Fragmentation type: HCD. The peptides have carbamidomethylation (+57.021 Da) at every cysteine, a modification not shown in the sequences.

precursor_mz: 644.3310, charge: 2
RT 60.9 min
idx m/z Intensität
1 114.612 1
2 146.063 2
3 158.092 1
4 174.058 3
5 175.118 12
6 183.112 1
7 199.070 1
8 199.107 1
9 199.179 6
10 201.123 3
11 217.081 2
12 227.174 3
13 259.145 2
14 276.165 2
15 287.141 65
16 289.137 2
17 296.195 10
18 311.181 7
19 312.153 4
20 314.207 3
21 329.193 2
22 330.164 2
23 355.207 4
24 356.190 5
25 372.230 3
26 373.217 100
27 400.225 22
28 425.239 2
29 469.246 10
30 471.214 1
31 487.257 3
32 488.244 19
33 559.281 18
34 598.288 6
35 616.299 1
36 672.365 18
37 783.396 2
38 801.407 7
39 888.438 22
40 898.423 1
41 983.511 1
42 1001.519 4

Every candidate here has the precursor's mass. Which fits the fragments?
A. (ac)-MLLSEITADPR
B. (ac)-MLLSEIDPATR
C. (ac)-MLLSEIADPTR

C, sequence (ac)-MLLSEIADPTR. Matched b and y fragment ions: 11 for A, 12 for B and 14 for C.

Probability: 99%
What each peak is:
- a1, 146.063
- y1-NH3, 158.092
- b1, 174.058
- y1, 175.118
- int. LS-H2O, 183.112
- int. SE-H2O, 199.070
- int. PT, 199.107
- int. LL-CO, 199.179
- int. LS, 201.123
- int. SE, 217.081
- int. LL, 227.174
- a2, 259.145
- y2, 276.165
- b2, 287.141
- int. LLS-H2O, 296.195
- int. LSE-H2O, 312.153
- int. LLS, 314.207
- int. LSE, 330.164
- y3-H2O, 355.207
- y3-NH3, 356.190
- a3, 372.230
- y3, 373.217
- b3, 400.225
- b4-H2O, 469.246
- y4-NH3, 471.214
- b4, 487.257
- y4, 488.244
- y5, 559.281
- b5-H2O, 598.288
- b5, 616.299
- y6, 672.365
- y7-H2O, 783.396
- y7, 801.407
- y8, 888.438
- y9-H2O, 983.511
- y9, 1001.519